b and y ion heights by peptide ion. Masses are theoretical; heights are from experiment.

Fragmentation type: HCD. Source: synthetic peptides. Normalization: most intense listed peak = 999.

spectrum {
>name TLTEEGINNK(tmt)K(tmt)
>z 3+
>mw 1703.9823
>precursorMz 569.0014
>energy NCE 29
"peak_mz","I","annotation"
"745.93","999","y9^2"
"695.41","300","y8^2"
"631.29","10","b6"
"630.89","430","y7^2"
"574.27","30","b5"
"566.37","539","y6^2"
"537.86","80","y5^2"
"481.31","270","y4^2"
"445.23","10","b4"
"424.29","50","y3^2"
"376.28","60","y1"
"367.27","30","y2^2"
"316.19","50","b3"
"215.14","200","b2"
}

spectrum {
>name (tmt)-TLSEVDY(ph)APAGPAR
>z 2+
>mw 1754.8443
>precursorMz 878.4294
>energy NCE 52
"peak_mz","I","annotation"
"1117.50","20","b7"
"882.39","30","y8"
"874.47","380","b6"
"759.45","70","b5"
"660.38","360","b4"
"639.36","70","y7"
"568.32","210","y6"
"531.33","350","b3"
"471.27","60","y5"
"444.30","380","b2"
"400.23","300","y4"
"343.21","190","y3"
"331.22","999","b1"
"246.16","60","y2"
"175.12","829","y1"
}

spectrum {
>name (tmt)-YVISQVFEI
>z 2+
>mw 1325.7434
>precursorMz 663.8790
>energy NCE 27
"peak_mz","I","annotation"
"1195.66","40","b8"
"1066.61","330","b7"
"919.55","999","b6"
"820.48","789","b5"
"692.42","60","b4"
"605.39","130","b3"
"492.30","90","b2"
"408.21","150","y3"
"261.14","110","y2"
"132.10","20","y1"
}

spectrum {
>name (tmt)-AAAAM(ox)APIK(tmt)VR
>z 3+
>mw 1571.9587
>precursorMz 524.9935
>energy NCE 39
"peak_mz","I","annotation"
"912.62","111","y6"
"841.58","333","y5"
"744.53","28","y4"
"732.39","111","b6"
"699.93","83","b10^2"
"661.35","139","b5"
"650.40","83","b9^2"
"636.89","83","y10^2"
"631.45","55","y3"
"601.37","55","y9^2"
"514.32","999","b4"
"456.81","416","y6^2"
"443.28","472","b3"
"421.29","583","y5^2"
"372.24","305","b2"
"316.23","55","y3^2"
"301.21","333","b1"
"274.19","83","y2"
"175.12","749","y1"
}

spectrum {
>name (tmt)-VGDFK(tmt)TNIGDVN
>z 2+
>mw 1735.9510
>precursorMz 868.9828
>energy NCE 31
"peak_mz","I","annotation"
"1236.68","20","y9"
"802.96","270","b11^2"
"753.42","999","b10^2"
"695.91","70","b9^2"
"667.40","170","b8^2"
"648.36","10","b4"
"610.86","170","b7^2"
"553.83","30","b6^2"
"501.29","300","b3"
"386.26","20","b2"
"329.24","110","b1"
"232.13","10","y2"
"133.06","10","y1"
}

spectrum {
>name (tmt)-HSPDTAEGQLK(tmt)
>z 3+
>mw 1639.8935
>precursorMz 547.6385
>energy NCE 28
"peak_mz","I","annotation"
"1152.55","50","b9"
"1024.49","110","b8"
"967.47","170","b7"
"874.52","40","y6"
"838.43","240","b6"
"803.48","220","y5"
"767.39","120","b5"
"674.44","579","y4"
"666.34","140","b4"
"633.32","150","b10^2"
"617.42","210","y3"
"576.78","410","b9^2"
"512.75","340","b8^2"
"489.36","889","y2"
"484.24","649","b7^2"
"454.26","140","b2"
"419.72","480","b6^2"
"402.24","30","y5^2"
"384.20","350","b5^2"
"376.28","999","y1"
"367.23","70","b1"
"337.72","30","y4^2"
"333.67","160","b4^2"
"309.21","50","y3^2"
"245.18","30","y2^2"
}

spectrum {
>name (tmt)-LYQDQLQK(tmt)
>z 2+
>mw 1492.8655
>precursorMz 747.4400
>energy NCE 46
"peak_mz","I","annotation"
"877.46","120","b5"
"749.40","819","b4"
"745.48","70","y4"
"634.38","160","b3"
"617.42","130","y3"
"506.32","440","b2"
"504.33","250","y2"
"376.28","689","y1"
"343.25","999","b1"
}

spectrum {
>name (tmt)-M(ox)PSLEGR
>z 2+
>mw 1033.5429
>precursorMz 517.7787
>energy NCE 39
"peak_mz","I","annotation"
"860.44","10","b6"
"803.42","40","b5"
"674.37","40","b4"
"658.35","559","y6"
"561.30","80","y5"
"474.27","70","y4"
"377.21","170","b1"
"361.18","40","y3"
"329.68","20","y6^2"
"232.14","999","y2"
"175.12","330","y1"
}

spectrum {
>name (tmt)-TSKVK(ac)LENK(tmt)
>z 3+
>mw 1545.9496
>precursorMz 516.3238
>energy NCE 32
"peak_mz","I","annotation"
"928.60","30","b6"
"902.55","140","y5"
"815.52","150","b5"
"732.45","999","y4"
"645.41","350","b4"
"619.36","969","y3"
"546.34","450","b3"
"529.33","50","b7^2"
"501.31","30","y6^2"
"490.32","769","y2"
"464.81","120","b6^2"
"451.78","90","y5^2"
"408.26","340","b5^2"
"376.28","400","y1"
"366.73","30","y4^2"
"273.68","30","b3^2"
}

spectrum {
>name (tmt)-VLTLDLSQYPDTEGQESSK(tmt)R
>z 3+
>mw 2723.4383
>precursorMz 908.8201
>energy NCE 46
"peak_mz","I","annotation"
"1462.73","30","y11"
"1250.65","60","y9"
"1149.61","20","y8"
"1099.66","10","b8"
"1020.56","80","y7"
"971.60","50","b7"
"884.57","100","b6"
"835.48","20","y5"
"771.48","999","b5"
"731.87","20","y11^2"
"706.44","70","y4"
"656.45","150","b4"
"625.83","30","y9^2"
"619.41","30","y3"
"543.37","480","b3"
"532.38","10","y2"
"510.79","40","y7^2"
"442.32","470","b2"
"353.72","30","y4^2"
"329.24","679","b1"
"310.21","30","y3^2"
"175.12","200","y1"
}

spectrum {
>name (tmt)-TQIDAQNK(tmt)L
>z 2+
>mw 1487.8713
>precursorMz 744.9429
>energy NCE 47
"peak_mz","I","annotation"
"1158.67","20","y8"
"1030.61","20","y7"
"1000.53","80","b7"
"917.53","100","y6"
"886.48","120","b6"
"802.50","160","y5"
"758.42","220","b5"
"731.46","100","y4"
"687.39","999","b4"
"603.40","210","y3"
"572.36","220","b3"
"489.36","220","y2"
"459.28","959","b2"
"331.22","839","b1"
}

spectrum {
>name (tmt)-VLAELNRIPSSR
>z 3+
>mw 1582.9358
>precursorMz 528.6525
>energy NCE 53
"peak_mz","I","annotation"
"869.53","50","b6"
"755.49","70","b5"
"642.40","609","b4"
"628.36","30","y11^2"
"571.82","20","y10^2"
"559.32","180","y5"
"513.36","659","b3"
"471.78","40","y8^2"
"446.24","839","y4"
"442.32","999","b2"
"349.18","150","y3"
"329.24","999","b1"
"280.16","30","y5^2"
"262.15","140","y2"
"223.62","30","y4^2"
"175.12","779","y1"
}

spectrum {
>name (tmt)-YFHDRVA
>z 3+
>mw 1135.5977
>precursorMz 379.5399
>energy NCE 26
"peak_mz","I","annotation"
"744.38","60","y6"
"597.31","370","y5"
"540.30","899","b2"
"474.75","120","b5^2"
"460.25","999","y4"
"396.70","70","b4^2"
"393.23","679","b1"
"372.69","50","y6^2"
"345.22","210","y3"
"339.18","100","b3^2"
"299.16","320","y5^2"
"189.12","10","y2"
}